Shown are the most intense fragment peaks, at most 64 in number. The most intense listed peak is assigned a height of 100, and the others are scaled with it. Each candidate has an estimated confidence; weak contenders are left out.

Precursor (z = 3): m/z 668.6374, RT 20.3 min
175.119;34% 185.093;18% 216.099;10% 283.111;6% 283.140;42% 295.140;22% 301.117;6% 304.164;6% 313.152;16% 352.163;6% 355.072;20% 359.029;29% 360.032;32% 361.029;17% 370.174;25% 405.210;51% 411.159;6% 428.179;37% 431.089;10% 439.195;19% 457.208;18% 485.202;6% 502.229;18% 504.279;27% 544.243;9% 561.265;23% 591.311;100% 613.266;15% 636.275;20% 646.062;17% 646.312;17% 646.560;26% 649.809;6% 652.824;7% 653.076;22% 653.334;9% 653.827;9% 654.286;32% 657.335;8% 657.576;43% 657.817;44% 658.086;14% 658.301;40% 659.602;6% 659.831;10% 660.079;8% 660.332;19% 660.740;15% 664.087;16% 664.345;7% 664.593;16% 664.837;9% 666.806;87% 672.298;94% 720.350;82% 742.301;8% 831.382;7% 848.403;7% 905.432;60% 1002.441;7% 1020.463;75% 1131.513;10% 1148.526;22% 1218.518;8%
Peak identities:
  175.12 y1
  304.16 y2
  405.21 y3
  504.28 y4
  591.31 y5
  720.35 y6
  848.40 y7
  905.43 y8
  1020.46 y9
  1148.53 y10
  666.81 y12++
  283.14 b3
  370.17 b4
  457.21 b5
  544.24 b6
  672.30 b7
  831.38 y7-NH3
  1002.44 y9-H2O
  502.23 y9-NH3++
  1131.51 y10-NH3
  1218.52 y11-NH3
  658.30 y12-NH3++
  352.16 b4-H2O
  439.20 b5-H2O
  654.29 b7-H2O
  185.09 PS internal
  216.10 QS internal
  295.14 SQP-H2O internal
  301.12 QDG internal
  313.15 SQP internal
  428.18 PSQD internal
  485.20 PSQDG internal
Best candidate: PGQSSSQPSQDGQESVTER
Confidence: 99%
Not ruled out: nothing close
Formula: C78H126N26O36; Precursor error: +3.8 ppm; Matched intensity: 66%; Neutral mass: 2002.890 Da

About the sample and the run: Organism: Homo sapiens. Acquired with HCD fragmentation.